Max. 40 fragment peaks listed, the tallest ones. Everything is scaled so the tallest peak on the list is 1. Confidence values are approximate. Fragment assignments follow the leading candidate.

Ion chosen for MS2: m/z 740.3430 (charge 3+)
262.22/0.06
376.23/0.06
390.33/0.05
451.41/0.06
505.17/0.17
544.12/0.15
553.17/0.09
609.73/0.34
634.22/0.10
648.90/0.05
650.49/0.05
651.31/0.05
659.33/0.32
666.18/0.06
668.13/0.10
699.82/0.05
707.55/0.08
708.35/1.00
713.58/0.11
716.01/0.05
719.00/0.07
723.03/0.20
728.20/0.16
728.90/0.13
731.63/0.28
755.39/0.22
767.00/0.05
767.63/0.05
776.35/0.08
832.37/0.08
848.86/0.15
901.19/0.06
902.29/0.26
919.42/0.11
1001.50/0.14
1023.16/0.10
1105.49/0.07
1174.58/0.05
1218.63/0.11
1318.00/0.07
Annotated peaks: 262.22 y2, 390.33 y3, 505.17 y4, 668.13 y5, 755.39 y6, 902.29 y7, 1001.50 y8, 634.22 b4, 832.37 b6, 919.42 b7, 1105.49 b8, 553.17 b8++, 1218.63 b9, 609.73 b9++, 659.33 b10++, 776.35 b12++, 1023.16 b16++, 544.12 b8-H2O++, 767.63 b12-H2O++, 848.86 b13-H2O++
First choice: (+229.16)-SDSDPTSWLVM(+15.99)SYDQSR
Assignment confidence: high, 99%
PTMs: a TMT 6/10/11-plex tag on the N-terminus and oxidation on M11
Formula: C91[13C]4H144N23[15N]O35S
Theoretical neutral mass: 2218.0051 Da
Error: +0.9 ppm
Matched intensity: 51%
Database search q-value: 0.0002
Protein match: Actin binding protein (PAPYR_10646, A0ABQ8U8B9)
Order not fixed by the main ion series: S1-D4, P5-T6

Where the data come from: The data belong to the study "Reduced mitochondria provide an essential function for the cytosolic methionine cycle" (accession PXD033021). This sample is of Paratrimastix pyriformis origin. Sample details: material: cells; tmt channels: differential centrifugation subcellular fractions (LOPIT). The protease here was trypsin. The spectra come from Orbitrap Fusion, and fragmentation was by CID. Fragment m/z values are accurate only to about 0.5.